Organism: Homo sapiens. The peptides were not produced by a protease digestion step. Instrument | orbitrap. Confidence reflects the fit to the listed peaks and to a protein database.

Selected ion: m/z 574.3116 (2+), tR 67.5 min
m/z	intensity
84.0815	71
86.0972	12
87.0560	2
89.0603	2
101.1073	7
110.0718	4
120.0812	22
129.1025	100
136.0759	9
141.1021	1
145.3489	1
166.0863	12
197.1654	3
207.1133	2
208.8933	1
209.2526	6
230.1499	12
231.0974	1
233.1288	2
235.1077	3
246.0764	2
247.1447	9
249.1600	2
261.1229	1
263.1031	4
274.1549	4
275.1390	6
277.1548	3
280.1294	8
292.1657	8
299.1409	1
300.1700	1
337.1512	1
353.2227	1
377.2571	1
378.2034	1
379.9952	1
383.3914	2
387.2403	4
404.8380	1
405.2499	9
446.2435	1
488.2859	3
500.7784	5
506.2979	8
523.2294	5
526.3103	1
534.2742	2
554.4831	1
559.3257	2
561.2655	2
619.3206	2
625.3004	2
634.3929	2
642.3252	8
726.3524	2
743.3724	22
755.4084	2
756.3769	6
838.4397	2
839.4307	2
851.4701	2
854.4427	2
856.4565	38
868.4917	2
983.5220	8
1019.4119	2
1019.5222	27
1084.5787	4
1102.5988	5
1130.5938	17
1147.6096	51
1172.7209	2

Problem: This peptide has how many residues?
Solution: Its length is 9 residues.

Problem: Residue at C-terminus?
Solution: F, that is, phenylalanine.

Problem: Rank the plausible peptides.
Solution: KYITKSFNF - confident

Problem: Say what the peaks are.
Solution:
| m/z | ion |
|---|---|
| 166.09 | y1 |
| 280.13 | y2 |
| 642.33 | y5 |
| 743.37 | y6 |
| 856.46 | y7 |
| 1019.52 | y8 |
| 292.17 | b2 |
| 405.25 | b3 |
| 506.30 | b4 |
| 634.39 | b5 |
| 868.49 | b7 |
| 263.10 | y2-NH3 |
| 625.30 | y5-NH3 |
| 726.35 | y6-NH3 |
| 838.44 | y7-H2O |
| 839.43 | y7-NH3 |
| 274.15 | b2-H2O |
| 275.14 | b2-NH3 |
| 387.24 | b3-H2O |
| 488.29 | b4-H2O |
| 851.47 | b7-NH3 |
| 101.11 | a1 |
| 377.26 | a3 |
| 1147.61 | prec |
| 378.20 | YIT internal |
| 84.08 | immonium K-NH3 |
| 86.10 | immonium L/I |
| 87.06 | immonium N |
| 120.08 | immonium F |
| 136.08 | immonium Y |

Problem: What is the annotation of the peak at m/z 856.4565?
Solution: The ion at m/z 856.4565 is y7, corresponding to the last 7 residues (ITKSFNF), charge 1+.

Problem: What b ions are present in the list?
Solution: b2, b3, b4, b5 and b7.